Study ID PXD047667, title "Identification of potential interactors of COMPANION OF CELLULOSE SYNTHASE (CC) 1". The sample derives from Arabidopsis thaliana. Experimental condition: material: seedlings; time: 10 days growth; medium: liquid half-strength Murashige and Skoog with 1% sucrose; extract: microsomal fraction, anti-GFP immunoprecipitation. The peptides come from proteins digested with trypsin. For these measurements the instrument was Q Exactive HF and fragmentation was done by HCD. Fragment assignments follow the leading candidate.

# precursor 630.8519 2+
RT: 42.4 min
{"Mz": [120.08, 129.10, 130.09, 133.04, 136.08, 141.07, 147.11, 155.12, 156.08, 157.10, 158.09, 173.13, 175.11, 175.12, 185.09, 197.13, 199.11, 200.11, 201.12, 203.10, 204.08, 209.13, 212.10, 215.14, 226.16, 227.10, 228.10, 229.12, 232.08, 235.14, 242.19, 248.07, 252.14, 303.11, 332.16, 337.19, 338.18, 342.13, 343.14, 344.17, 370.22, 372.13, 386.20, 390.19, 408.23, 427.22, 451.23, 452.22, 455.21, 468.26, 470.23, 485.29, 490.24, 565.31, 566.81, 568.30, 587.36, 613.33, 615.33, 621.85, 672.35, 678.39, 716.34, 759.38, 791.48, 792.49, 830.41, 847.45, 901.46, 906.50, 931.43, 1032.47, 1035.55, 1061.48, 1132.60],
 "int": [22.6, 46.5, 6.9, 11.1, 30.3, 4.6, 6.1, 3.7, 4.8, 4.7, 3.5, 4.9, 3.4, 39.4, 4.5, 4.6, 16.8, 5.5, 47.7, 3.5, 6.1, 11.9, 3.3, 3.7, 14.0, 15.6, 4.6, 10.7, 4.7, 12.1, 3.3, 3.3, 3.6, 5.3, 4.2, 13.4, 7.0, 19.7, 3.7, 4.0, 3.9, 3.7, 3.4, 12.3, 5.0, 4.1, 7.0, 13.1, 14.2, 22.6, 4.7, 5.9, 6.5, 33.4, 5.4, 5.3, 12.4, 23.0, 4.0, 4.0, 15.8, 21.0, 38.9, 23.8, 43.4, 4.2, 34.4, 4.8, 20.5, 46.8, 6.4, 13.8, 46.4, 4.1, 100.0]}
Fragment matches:
- 136.08: Imm-Y
- 158.09: y1-NH3
- 175.12: y1
- 199.11: int. PE-CO
- 201.12: int. DL-CO
- 209.13: b2-NH3
- 226.16: b2
- 227.10: int. PE
- 229.12: int. DL
- 337.19: b3-H2O
- 338.18: y2
- 342.13: int. PED
- 452.22: y3
- 455.21: int. PEDL
- 470.23: b4
- 565.31: y4
- 566.81: y9++
- 568.30: int. PEDLI
- 621.85: p-H2O++
- 678.39: y5
- 791.48: y6
- 906.50: y7
- 1035.55: y8
- 1132.60: y9
Best candidate: KPEDLILNYR [confident]
Modifications: none
Formula: C57H93N15O17
Calculated mass: 1259.6874 Da
Intensity explained: 54%
Cleavages seen: 9 of 9
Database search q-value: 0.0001
Order not shown by the fragments: none